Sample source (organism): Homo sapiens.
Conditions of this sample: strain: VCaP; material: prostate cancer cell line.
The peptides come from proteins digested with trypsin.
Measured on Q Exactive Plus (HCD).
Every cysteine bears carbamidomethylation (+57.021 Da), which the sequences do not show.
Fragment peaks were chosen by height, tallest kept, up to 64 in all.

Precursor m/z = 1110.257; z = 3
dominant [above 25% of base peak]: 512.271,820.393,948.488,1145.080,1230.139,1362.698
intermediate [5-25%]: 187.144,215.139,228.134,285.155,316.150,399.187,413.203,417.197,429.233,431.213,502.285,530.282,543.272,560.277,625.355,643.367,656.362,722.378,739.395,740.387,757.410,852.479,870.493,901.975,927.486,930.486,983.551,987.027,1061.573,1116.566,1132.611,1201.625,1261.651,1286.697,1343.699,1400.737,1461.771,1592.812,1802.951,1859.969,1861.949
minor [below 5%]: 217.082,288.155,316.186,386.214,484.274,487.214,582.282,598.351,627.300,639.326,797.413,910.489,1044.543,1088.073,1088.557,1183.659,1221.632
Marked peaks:
386.21: y4
560.28: y6
820.39: y8
948.49: y9
1061.57: y10
1132.61: y11
1261.65: y12
1362.70: y13
1461.77: y14
1592.81: y15
1802.95: y17
901.98: y17(2+)
1859.97: y18
930.49: y18(2+)
987.03: y19(2+)
1044.54: y20(2+)
1116.57: y22(2+)
1145.08: y23(2+)
1201.63: y24(2+)
1230.14: y25(2+)
1343.70: y27(2+)
215.14: b2
316.19: b3
431.21: b4
530.28: b5
643.37: b6
757.41: b7
870.49: b8
722.38: y14-H2O(2+)
413.20: b4-H2O
512.27: b5-H2O
625.36: b6-H2O
739.40: b7-H2O
740.39: b7-NH3
852.48: b8-H2O
910.49: b9-NH3
187.14: a2
502.29: a5
217.08: TD internal
228.13: IN internal
285.16: NIG internal
316.15: TDV internal
429.23: ITDV internal
Shortlist:
1. TITDVINIGIGGSDLGPLMVTEALKPYSSGGPR 99%
Modified residues: none
Molecular formula: C146H242N38O48S
Calculated monoisotopic mass: 3327.7384 Da
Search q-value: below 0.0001
Protein: Glucose-6-phosphate isomerase (GPI, P06744)
Residues: 148-180
Species: Homo sapiens
Precursor neutral mass: 3327.749 Da
Residues the ladder does not order: T1-I2, G12-S13, P17-L18, P26-Y27, G30-R33